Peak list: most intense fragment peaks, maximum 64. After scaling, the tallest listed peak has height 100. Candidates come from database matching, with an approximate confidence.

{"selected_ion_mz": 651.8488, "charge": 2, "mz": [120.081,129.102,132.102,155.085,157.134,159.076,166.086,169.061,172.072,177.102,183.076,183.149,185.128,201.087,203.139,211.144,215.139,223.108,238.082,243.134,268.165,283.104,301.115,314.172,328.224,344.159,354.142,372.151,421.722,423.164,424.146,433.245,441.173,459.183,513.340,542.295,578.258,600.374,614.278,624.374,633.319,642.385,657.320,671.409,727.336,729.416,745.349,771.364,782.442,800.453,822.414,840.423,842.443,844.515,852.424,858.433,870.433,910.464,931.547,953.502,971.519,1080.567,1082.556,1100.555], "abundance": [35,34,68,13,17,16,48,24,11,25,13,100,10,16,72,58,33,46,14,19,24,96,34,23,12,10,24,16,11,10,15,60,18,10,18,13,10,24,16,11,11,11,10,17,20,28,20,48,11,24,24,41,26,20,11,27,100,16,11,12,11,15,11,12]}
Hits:
1. EGNASGKTLLEAL | confident
Modifications: none
Precursor mass error: +0.3 ppm
Backbone bonds with an ion: 8 of 12
Species: Caenorhabditis elegans
Identified fragments: 132.10 -> y1 | 159.08 -> a2 | 169.06 -> b2-H2O | 185.13 -> y2-H2O | 203.14 -> y2 | 283.10 -> b3-H2O | 301.12 -> b3 | 314.17 -> y3-H2O | 328.22 -> internal TLL | 344.16 -> a4 | 354.14 -> b4-H2O | 372.15 -> b4 | 441.17 -> b5-H2O | 459.18 -> b5 | 727.34 -> b8-H2O | 745.35 -> b8 | 840.42 -> b9-H2O | 844.52 -> y8 | 858.43 -> b9 | 931.55 -> y9 | 953.50 -> b10-H2O | 971.52 -> b10 | 1082.56 -> b11-H2O | 1100.56 -> b11

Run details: This one is from Caenorhabditis elegans. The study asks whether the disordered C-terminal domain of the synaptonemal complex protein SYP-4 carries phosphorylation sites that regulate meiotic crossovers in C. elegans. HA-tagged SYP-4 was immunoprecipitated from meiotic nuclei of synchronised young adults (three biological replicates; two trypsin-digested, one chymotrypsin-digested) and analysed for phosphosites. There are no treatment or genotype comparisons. Sample conditions: strain: syp-4::ha(ie29); gfp::cosa-1(meIs8); genotype: HA-tagged SYP-4, GFP-tagged COSA-1; material: meiotic nuclei from germline; time: young adult (48 hours after L1); medium: peptone-enriched nematode growth medium with E. coli OP50; treatment: bait: anti-HA antibody (SYP-4::HA); extract: anti-HA immunoprecipitation, in-gel digestion. Proteolysis: chymotrypsin.